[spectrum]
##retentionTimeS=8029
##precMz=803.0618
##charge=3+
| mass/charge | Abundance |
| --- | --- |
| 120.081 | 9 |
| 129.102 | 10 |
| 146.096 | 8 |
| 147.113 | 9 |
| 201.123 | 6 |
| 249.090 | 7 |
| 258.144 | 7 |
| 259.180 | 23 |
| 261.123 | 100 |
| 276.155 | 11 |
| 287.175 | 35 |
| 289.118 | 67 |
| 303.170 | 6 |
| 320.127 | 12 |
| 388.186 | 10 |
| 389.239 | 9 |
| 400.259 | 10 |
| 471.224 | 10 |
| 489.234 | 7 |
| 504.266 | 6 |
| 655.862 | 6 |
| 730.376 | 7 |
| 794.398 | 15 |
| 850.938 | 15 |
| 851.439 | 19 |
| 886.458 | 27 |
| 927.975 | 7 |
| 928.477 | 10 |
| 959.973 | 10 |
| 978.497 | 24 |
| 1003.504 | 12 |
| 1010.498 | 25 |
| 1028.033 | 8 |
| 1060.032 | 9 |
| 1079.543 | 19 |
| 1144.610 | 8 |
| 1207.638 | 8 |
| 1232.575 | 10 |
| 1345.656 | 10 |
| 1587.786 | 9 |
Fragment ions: 147.113 y1 +K, 276.155 y2 +E, 389.239 y3 +I, 504.266 y4 +D, 1003.504 y8, 1232.575 y10 +ND, 1345.656 y11 +I, 1587.786 y13 +EI, 794.398 y13(2+), 850.938 y14(2+) +I, 886.458 y15(2+) +A, 959.973 y16(2+) +M(ox), 1010.498 y17(2+) +T, 1060.032 y18(2+) +V, 289.118 b2 +(+26)-DF, 388.186 b3 +V, 489.234 b4 +T, 129.102 y1-H2O, 258.144 y2-H2O, 927.975 y16-CH4SO(2+), 978.497 y17-CH4SO(2+), 1028.033 y18-CH4SO(2+), 471.224 b4-H2O, 261.123 a2, 201.123 VT internal, 249.090 TM(ox) internal, 320.127 TM(ox)A internal, 120.081 imm(F), 851.439 y14(2+)+i, 928.477 y16-CH4SO(2+)+i
Matches:
#1 (+26)-DFVTM(ox)AIEIINDIRDDDIEK, 0.85
Modifications: an acetaldehyde adduct on the N-terminus and oxidation on M5; Precursor error: +0.5 ppm; Share of listed intensity explained: 79%; Protein's organism: Saccharomyces cerevisiae; Neutral mass: 2406.164 Da; Residues whose order the peaks leave open: D1-F2, E8-I9, N11-D12, I13-D16

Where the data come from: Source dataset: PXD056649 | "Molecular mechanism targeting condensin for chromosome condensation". The sample under study is from Saccharomyces cerevisiae. Conditions of this sample: material: recombinant Sgo1 (350-590) with Ycg1 (6-932, delta 499-555)-Brn1 (384-529); treatment: BS3 crosslinking; extract: gel band, trypsin digest. The peptides come from proteins digested with trypsin. MS instrument: Orbitrap Fusion Lumos.